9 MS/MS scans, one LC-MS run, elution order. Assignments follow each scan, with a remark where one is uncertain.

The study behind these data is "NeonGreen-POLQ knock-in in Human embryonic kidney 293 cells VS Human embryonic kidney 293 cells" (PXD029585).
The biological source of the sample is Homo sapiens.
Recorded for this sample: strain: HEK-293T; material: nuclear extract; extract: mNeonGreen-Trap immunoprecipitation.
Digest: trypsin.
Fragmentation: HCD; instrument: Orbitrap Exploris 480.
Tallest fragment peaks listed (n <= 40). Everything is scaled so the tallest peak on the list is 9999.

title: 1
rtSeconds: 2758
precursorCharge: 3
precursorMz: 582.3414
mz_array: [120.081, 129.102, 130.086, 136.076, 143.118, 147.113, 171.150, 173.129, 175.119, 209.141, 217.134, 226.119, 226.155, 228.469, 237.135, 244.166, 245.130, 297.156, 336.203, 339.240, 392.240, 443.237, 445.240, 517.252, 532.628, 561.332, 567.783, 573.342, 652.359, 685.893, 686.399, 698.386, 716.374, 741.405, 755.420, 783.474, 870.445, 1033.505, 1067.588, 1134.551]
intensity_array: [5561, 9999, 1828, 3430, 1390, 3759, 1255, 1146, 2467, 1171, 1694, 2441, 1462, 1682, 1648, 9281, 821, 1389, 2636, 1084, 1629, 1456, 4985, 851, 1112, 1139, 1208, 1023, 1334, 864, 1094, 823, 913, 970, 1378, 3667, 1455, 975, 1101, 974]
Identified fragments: 147.113: y1; 244.166: y2; 336.203: b3; 129.102: y1-H2O; 130.086: y1-NH3; 226.155: y2-H2O; 171.150: a2; 120.081: imm. F
Call: VVHVVDKHILVFDPK
Probability correct: 60%
Alternatives: something unlisted 40%

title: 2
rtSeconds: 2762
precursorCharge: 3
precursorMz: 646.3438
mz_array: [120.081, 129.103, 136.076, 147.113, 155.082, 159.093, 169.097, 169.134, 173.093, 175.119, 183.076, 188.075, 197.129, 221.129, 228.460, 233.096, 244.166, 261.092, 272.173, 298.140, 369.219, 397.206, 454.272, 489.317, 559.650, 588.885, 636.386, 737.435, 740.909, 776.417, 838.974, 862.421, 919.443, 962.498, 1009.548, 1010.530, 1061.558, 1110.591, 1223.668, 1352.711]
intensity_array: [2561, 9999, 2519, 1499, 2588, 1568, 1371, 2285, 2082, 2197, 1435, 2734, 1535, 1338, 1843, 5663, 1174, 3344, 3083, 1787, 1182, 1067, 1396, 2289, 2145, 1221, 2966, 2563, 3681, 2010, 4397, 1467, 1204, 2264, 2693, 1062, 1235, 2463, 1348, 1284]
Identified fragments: 147.113: y1; 489.317: y4; 636.386: y5; 737.435: y6; 369.219: y6++; 1009.548: y10; 1110.591: y11; 1223.668: y12; 1352.711: y13; 740.909: y14++; 838.974: y16++; 559.650: y16+++; 261.092: b2; 129.103: y1-H2O; 233.096: a2; 169.134: PV-CO internal; 197.129: PV internal; 120.081: imm. F
Call: MEPVKELTGGGTTFSVRK
Probability correct: 99%
Elemental formula: C84H141N23O27S
Cleavages seen: 10 of 17
Protein match: Bromodomain-containing protein 1 (BRD1, O95696)
Order not shown by the fragments: M1-E2, P3-V4, G9-T12, S15-R17

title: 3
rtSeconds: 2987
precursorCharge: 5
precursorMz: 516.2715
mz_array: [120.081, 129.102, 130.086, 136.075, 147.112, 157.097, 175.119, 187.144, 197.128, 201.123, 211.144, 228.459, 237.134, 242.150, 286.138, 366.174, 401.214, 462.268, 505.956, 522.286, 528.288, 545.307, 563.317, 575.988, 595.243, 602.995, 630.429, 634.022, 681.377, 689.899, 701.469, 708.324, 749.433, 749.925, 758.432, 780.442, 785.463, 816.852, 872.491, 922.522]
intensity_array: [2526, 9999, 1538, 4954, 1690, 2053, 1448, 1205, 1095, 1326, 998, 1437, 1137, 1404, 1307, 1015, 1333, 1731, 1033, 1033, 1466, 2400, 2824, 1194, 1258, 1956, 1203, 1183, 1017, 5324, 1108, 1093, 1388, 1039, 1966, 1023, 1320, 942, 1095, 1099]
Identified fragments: 147.112: y1; 630.429: y5; 701.469: y6; 129.102: y1-H2O; 130.086: y1-NH3; 136.075: imm. Y
Call: LYREDGSGQQVHYETLALELKK
Probability correct: 60%
Alternatives: something unlisted 40%
Likely co-fragmented peptide: KYVATLGVEVHPLVFHTNRGPIK, charge 5, m/z 515.90; its peaks: 462.268: b4; 563.317: b5; 785.463: y7; 922.522: y8

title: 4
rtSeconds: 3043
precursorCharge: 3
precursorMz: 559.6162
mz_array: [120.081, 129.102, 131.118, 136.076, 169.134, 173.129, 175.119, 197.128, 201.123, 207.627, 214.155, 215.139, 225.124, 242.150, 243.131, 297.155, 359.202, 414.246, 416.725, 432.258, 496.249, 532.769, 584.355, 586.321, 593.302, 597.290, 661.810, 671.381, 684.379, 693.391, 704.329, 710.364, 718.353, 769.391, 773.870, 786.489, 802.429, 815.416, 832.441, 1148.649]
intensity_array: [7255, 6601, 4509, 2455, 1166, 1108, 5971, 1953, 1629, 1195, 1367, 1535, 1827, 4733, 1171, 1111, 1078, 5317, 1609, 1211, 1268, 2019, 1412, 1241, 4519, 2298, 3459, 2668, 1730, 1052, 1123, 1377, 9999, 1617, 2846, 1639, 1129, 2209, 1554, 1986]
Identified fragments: 175.119: y1; 832.441: y7; 416.725: y7++; 532.769: y9++; 597.290: y10++; 661.810: y11++; 718.353: y12++; 242.150: b2; 815.416: y7-NH3; 773.870: y13-NH3++; 225.124: b2-NH3; 214.155: a2; 136.076: imm. Y
Call: LQLEETMPSPYGRR
Probability correct: 90%
Elemental formula: C72H117N21O23S
Cleavages seen: 6 of 13
Protein match: DNA topoisomerase 2-beta (TOP2B, Q02880)
Order not shown by the fragments: L1-Q2, T6-M7, P8-R13
Likely co-fragmented peptide: KYVLNEEMSGLPAAR, charge 3, m/z 559.96; its peaks: 414.246: y4; 584.355: y6; 671.381: y7; 802.429: y8

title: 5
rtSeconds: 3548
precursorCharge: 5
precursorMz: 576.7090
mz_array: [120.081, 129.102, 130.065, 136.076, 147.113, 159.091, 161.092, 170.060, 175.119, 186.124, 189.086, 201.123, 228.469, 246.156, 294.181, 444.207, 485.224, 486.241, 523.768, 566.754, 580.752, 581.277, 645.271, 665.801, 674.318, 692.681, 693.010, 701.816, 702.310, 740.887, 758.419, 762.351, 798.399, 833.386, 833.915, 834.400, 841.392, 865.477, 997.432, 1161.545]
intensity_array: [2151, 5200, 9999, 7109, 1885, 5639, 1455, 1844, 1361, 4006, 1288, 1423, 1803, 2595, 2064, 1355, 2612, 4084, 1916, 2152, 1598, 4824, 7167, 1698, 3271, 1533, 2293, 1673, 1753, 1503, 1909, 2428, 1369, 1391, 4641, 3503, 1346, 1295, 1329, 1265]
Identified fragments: 147.113: y1; 758.419: y14++; 129.102: y1-H2O; 486.241: b9-H2O++; 136.076: imm. Y
Call: EHLSHGNLTVLYGGLLEHLASPEHKK
Probability correct: 60%
Alternatives: something unlisted 40%

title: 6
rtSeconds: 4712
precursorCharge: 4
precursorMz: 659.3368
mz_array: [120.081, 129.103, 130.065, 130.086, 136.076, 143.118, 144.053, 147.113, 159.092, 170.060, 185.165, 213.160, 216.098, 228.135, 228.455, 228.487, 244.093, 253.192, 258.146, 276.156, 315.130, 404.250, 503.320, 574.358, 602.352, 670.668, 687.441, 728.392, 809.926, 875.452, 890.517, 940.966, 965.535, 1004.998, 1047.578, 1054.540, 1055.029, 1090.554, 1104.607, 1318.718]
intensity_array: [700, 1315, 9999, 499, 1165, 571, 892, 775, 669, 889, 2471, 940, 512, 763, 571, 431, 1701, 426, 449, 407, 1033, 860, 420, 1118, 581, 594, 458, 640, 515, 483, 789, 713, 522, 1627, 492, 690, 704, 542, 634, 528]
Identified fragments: 147.113: y1; 276.156: y2; 1318.718: y11; 728.392: y12++; 809.926: y13++; 875.452: y14++; 940.966: y15++; 1004.998: y17++; 1054.540: y18++; 213.160: b2; 129.103: y1-H2O; 130.086: y1-NH3; 258.146: y2-H2O; 130.065: y2-NH3++; 185.165: a2; 216.098: NE-CO internal; 228.135: LN internal; 244.093: NE internal; 315.130: NEA internal; 136.076: imm. Y
Call: VLNEAVGAMMYHTITLTREDLEK
Probability correct: 99%
Elemental formula: C114H188N30O37S2
Cleavages seen: 10 of 22
Protein match: C-terminal-binding protein 2 (CTBP2, P56545)
Order not shown by the fragments: V1-L2, N3-A5, G7-A8, T13-L21

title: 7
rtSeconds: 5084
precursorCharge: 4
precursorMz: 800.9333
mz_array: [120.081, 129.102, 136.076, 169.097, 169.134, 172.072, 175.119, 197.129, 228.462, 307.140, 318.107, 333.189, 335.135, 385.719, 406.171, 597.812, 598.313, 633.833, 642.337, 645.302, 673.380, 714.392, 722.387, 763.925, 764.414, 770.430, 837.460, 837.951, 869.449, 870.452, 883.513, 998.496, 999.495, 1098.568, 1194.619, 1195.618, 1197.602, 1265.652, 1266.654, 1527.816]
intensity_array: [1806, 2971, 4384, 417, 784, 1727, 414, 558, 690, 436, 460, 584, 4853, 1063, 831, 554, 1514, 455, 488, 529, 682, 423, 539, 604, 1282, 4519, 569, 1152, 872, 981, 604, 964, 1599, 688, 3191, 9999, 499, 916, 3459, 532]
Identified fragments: 673.380: y5; 770.430: y6; 385.719: y6++; 883.513: y7; 1527.816: y14; 764.414: y14++; 837.951: y15++; 714.392: b13++; 763.925: b14++; 837.460: b15++; 129.102: y1-H2O; 406.171: SGNF internal; 120.081: imm. F
Call: GTKPFKPLEQLMGVFPAASGNFLPPSWRK
Probability correct: 60%
Alternatives: something unlisted 40%

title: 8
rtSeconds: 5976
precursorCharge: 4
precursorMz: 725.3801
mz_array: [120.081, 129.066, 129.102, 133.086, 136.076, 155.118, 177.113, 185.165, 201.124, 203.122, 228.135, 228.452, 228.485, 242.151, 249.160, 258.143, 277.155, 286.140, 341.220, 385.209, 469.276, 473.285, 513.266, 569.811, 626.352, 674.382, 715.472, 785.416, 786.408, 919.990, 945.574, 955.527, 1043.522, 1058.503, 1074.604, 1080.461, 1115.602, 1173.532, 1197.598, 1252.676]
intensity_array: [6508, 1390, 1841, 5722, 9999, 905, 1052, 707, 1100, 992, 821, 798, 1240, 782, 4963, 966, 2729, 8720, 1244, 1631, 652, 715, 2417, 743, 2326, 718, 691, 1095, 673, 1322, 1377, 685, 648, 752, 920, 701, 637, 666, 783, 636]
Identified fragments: 674.382: y6; 1115.602: y10; 1252.676: y11; 919.990: y16++; 1043.522: b9-NH3; 385.209: EVVG internal; 120.081: imm. F; 136.076: imm. Y
Call: SQLQDLVEFPYVNLHNEVVGIIESR
Probability correct: 60%
Alternatives: something unlisted 40%

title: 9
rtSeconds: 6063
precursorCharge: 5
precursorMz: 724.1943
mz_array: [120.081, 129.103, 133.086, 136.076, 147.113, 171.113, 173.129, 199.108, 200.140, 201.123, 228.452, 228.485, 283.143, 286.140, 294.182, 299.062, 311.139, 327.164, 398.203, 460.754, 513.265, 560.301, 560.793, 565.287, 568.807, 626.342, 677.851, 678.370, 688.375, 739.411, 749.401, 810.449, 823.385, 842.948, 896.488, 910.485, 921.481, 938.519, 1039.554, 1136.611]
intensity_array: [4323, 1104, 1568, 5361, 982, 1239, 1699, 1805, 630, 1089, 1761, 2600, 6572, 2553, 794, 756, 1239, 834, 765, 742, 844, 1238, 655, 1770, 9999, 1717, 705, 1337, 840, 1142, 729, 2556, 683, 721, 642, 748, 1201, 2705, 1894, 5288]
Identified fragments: 147.113: y1; 896.488: y8; 910.485: y18++; 201.123: b2; 842.948: b16++; 129.103: y1-H2O; 677.851: b13-H2O++; 173.129: a2
Call: SLEDALRQTASVTLQAIAAQNAAVQAVNAHSNILK
Probability correct: 60%
Alternatives: something unlisted 40%